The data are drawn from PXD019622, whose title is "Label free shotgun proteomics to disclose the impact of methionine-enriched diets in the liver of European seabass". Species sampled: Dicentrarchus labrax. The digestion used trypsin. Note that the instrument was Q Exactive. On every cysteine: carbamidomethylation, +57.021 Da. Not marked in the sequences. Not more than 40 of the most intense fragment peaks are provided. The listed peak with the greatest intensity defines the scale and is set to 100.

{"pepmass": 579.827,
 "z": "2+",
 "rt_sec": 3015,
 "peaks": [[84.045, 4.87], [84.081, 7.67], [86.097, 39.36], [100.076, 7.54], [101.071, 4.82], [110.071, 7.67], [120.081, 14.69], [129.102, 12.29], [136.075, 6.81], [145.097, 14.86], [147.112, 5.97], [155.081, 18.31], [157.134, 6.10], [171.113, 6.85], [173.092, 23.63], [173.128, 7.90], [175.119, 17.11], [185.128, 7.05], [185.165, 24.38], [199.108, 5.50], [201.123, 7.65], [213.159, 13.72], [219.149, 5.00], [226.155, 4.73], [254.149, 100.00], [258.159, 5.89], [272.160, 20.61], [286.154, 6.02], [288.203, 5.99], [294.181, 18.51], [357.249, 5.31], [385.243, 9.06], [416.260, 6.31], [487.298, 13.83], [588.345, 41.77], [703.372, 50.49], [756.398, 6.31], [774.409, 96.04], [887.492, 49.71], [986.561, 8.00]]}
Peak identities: b3-H2O (254.149); y7 (774.409); y6 (703.372); y8 (887.492); y5 (588.345); imm L/I (86.097); internal VL-CO (185.165); b2 (173.092); b3 (272.160); b2-H2O (155.081); y1 (175.119); a2 (145.097); y4 (487.298); internal VL (213.159); b4 (385.243); y9 (986.561); internal TV-CO (173.128); internal TV (201.123); internal LA (185.128); y3 (416.260); y7-H2O (756.398); internal LA-CO (157.134); y2 (288.203); a4 (357.249); imm Q-NH3 (84.045); imm Q (101.071)
Leading candidate: ATVLADTAQIR
Conf.: 99%
Modifications: none; Elemental formula: C49H87N15O17; Explained intensity: 84%; Cleavages seen: 9 of 10; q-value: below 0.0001; Measured neutral mass: 1157.639 Da